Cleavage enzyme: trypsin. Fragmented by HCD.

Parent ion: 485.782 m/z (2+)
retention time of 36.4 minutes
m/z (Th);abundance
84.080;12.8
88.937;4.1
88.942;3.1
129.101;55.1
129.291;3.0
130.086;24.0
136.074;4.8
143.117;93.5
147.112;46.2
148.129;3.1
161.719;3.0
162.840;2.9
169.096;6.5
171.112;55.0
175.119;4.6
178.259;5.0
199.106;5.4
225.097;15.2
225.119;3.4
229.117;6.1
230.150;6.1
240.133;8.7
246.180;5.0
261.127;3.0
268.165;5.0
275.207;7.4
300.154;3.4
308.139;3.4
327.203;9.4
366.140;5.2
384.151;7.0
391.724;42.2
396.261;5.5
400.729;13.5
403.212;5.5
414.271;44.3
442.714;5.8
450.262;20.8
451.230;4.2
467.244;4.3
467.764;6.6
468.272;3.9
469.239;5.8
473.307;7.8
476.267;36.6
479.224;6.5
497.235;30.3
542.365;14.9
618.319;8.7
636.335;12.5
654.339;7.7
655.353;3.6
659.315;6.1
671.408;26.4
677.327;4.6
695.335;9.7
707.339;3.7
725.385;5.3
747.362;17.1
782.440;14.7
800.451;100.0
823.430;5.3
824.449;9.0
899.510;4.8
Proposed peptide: AVEEKPAVK (0.99)
Modified residues: none
Theoretical neutral mass: 969.5495 Da
Share of listed intensity explained: 70%
Bonds covered: 8 of 8
Stretches of unproven order: none
Peak annotations: 147.11 y1 | 246.18 y2 | 414.27 y4 | 542.37 y5 | 671.41 y6 | 800.45 y7 | 400.73 y7^2 | 899.51 y8 | 450.26 y8^2 | 171.11 b2 | 300.15 b3 | 654.34 b6 | 725.39 b7 | 824.45 b8 | 129.10 y1-H2O | 130.09 y1-NH3 | 396.26 y4-H2O | 327.20 y6-H2O^2 | 782.44 y7-H2O | 391.72 y7-H2O^2 | 636.34 b6-H2O | 143.12 a2 | 169.10 int PA | 229.12 int VE | 268.17 int PAV | 84.08 imm(K-NH3)